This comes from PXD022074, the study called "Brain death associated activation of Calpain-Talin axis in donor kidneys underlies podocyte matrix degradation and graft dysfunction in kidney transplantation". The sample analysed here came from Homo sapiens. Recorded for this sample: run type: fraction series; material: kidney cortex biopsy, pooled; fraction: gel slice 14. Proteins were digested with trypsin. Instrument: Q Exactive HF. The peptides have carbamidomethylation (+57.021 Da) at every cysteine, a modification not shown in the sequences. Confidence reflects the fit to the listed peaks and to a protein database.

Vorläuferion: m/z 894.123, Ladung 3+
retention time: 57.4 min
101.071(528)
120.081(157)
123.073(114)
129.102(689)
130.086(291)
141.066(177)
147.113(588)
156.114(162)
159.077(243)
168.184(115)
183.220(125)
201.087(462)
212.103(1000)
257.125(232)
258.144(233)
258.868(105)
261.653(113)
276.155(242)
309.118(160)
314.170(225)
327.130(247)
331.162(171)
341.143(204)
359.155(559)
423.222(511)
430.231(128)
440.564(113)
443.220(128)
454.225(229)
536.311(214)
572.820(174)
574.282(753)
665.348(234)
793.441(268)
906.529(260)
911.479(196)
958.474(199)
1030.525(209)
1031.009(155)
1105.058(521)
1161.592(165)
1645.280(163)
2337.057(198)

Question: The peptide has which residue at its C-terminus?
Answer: Lysine, written K.

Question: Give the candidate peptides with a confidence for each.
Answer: GTAELMQQKEATTEQQLKELFEK
Chance of being right: 99%
Other contenders: none

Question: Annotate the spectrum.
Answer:
| m/z | ion |
|---|---|
| 147.113 | y1 |
| 276.155 | y2 |
| 423.222 | y3 |
| 536.311 | y4 |
| 665.348 | y5 |
| 793.441 | y6 |
| 906.529 | y7 |
| 911.479 | y15^2+ |
| 1105.058 | y18^2+ |
| 1161.592 | y19^2+ |
| 159.077 | b2 |
| 359.155 | b4 |
| 129.102 | y1-H2O |
| 130.086 | y1-NH3 |
| 258.144 | y2-H2O |
| 572.820 | y9-H2O^2+ |
| 1030.525 | y17-H2O^2+ |
| 141.066 | b2-H2O |
| 212.103 | b3-H2O |
| 341.143 | b4-H2O |
| 454.225 | b5-H2O |
| 331.162 | a4 |
| 201.087 | int(AE) |
| 257.125 | int(QQ) |
| 314.170 | int(AEL) |
| 430.231 | int(KEAT) |
| 101.071 | imm. Q |
| 120.081 | imm. F |

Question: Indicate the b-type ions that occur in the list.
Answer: b2 and b4.

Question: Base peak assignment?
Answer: At m/z 212.103: b3-H2O, corresponding to the first 3 residues (GTA), charge 1+ after loss of water.

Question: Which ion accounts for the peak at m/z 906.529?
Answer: m/z 906.529 is assigned as y7, that is, the last 7 residues (LKELFEK), charge 1+.